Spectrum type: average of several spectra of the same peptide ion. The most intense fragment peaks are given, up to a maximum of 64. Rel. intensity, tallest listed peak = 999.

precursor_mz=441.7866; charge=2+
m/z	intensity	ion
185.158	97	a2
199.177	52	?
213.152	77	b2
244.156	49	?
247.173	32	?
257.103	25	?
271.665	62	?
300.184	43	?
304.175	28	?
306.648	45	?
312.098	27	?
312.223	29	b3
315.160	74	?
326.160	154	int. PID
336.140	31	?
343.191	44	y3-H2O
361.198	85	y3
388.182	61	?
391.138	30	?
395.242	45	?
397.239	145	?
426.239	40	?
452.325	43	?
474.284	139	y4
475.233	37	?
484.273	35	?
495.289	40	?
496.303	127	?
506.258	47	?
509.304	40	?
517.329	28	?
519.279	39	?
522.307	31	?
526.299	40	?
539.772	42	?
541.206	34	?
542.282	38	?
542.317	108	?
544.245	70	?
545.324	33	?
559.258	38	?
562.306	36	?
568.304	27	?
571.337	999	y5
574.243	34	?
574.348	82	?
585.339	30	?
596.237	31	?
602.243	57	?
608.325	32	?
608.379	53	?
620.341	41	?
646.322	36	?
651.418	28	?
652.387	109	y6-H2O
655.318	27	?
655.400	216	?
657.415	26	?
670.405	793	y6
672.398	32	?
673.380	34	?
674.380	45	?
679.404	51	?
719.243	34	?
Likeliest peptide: LVVPIDVK - fairly high
Mods: none
Explained intensity: 49%
Order not fixed by the main ion series: L1-V2, D6-K8

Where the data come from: Taxonomy: Zea mays. The peptide ions were fragmented by CID.